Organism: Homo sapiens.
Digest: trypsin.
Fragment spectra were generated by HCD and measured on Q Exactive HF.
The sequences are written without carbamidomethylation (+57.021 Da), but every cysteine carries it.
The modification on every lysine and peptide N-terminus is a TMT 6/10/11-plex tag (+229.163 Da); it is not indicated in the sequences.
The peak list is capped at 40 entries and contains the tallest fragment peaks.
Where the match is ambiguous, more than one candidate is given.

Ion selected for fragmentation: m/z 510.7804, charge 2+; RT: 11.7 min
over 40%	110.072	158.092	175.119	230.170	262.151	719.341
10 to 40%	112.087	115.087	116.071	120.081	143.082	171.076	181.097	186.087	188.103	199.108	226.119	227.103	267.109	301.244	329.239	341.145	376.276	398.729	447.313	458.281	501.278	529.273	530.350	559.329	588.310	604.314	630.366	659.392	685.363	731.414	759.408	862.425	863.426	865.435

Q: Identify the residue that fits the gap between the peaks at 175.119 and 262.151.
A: A residue mass of 87.032, that of serine (S), matches the observed gap of 87.032.

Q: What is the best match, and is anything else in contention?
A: VETAESR
Reliability: 99%
Alternative assignments: none in contention

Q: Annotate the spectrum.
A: 112.087 imm R-NH3, 158.092 y1-NH3, 175.119 y1, 230.170 whole tag, 262.151 y2, 301.244 a1, 329.239 b1, 458.281 b2, 559.329 b3, 630.366 b4, 731.414 a5, 759.408 b5

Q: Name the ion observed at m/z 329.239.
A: At m/z 329.239: b1, corresponding to the first residue (V), charge 1+.

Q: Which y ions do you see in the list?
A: y1 and y2.

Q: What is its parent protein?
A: E3 ubiquitin-protein ligase BRE1A (RNF20, Q5VTR2), residues 257 to 263.